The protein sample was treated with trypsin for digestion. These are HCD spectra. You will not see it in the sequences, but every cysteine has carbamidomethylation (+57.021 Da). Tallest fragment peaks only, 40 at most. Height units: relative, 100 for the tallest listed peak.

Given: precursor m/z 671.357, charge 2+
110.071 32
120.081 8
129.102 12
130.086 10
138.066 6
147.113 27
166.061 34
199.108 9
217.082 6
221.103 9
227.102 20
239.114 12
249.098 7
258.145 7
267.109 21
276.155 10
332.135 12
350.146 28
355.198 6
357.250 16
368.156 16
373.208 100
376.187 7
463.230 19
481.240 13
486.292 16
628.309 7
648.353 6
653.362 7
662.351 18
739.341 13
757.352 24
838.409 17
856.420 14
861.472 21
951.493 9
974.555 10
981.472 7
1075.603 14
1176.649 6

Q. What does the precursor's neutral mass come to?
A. Multiplying (m/z − 1.00728) by 2 gives a neutral mass of 1340.699 Da.

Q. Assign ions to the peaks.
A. 147.113 -> y1 +K; 276.155 -> y2 +E; 373.208 -> y3 +P; 486.292 -> y4 +L; 861.472 -> y7 +FEV; 974.555 -> y8 +I; 1075.603 -> y9 +T; 1176.649 -> y10 +T; 166.061 -> b1 +(fo)-H; 267.109 -> b2 +T; 368.156 -> b3 +T; 481.240 -> b4 +I; 628.309 -> b5 +F; 757.352 -> b6 +E; 856.420 -> b7 +V; 129.102 -> y1-18; 130.086 -> y1-17; 258.145 -> y2-18; 355.198 -> y3-18; 249.098 -> b2-18; 350.146 -> b3-18; 463.230 -> b4-18; 739.341 -> b6-18; 838.409 -> b7-18; 951.493 -> b8-18; 138.066 -> a1; 239.114 -> a2; 662.351 -> prec-18^2; 199.108 -> internal-PE-28; 227.102 -> internal-PE; 376.187 -> internal-FEV; 110.071 -> immonium H; 120.081 -> immonium F

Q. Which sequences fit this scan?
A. (fo)-HTTIFEVLPEK (confidence 0.90)

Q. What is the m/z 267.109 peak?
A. That's b2 at m/z 267.109, in other words the first 2 residues (HT), charge 1+.

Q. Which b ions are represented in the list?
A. b1, b2, b3, b4, b5, b6 and b7.

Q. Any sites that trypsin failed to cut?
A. Missed sites: 0.